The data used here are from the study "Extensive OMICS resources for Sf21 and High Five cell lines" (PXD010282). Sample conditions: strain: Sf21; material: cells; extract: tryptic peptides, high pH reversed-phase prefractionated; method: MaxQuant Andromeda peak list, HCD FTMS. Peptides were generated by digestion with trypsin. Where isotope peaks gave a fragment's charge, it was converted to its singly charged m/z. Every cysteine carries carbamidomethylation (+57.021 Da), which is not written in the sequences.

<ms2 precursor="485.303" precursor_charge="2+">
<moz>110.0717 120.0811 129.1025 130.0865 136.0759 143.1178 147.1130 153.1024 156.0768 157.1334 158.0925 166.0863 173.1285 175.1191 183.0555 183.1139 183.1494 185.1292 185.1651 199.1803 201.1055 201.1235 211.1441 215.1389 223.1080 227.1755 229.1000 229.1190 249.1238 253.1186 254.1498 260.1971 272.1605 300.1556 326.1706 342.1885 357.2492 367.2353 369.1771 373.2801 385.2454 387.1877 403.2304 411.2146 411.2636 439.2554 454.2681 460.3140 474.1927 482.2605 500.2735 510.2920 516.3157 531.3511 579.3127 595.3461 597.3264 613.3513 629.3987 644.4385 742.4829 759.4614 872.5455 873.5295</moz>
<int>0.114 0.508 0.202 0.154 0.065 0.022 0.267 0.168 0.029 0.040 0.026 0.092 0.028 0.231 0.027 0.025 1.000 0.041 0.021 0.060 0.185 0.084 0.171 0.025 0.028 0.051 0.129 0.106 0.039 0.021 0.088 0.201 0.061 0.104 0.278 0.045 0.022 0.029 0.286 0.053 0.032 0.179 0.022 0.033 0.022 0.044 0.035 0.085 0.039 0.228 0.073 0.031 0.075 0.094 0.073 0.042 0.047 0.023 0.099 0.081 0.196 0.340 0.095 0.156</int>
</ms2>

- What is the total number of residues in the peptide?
  The peptide is 9 residues long.

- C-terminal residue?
  That is lysine (K).

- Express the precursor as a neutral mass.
  Result 968.591 Da; calc: (m/z − 1.00728) × 2.

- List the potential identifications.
  PIDIASIIK (prob. 0.90)

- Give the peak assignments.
  129.1025 y1-18
130.0865 y1-17
147.1130 y1
157.1334 internal IA-28
173.1285 internal SI-28
183.1139 internal SI-18
183.1494 a2
185.1292 internal IA
199.1803 internal II-28
201.1235 internal SI
211.1441 b2
227.1755 internal II
229.1190 internal ID
254.1498 internal IAS-18
260.1971 y2
272.1605 internal IAS
300.1556 internal DIA
326.1706 b3
373.2801 y3
385.2454 internal IASI
387.1877 internal DIAS
411.2636 a4
439.2554 b4
460.3140 y4
510.2920 b5
531.3511 y5
579.3127 b6-18
597.3264 b6
644.4385 y6
759.4614 y7
872.5455 y8

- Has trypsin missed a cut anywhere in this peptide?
  No missed cleavages.

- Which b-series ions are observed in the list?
  b2, b3, b4, b5 and b6.

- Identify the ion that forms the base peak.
  The signal at m/z 183.1494 corresponds to a2, namely the first 2 residues (PI), charge 1+, minus CO.

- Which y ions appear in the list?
  y1, y2, y3, y4, y5, y6, y7 and y8.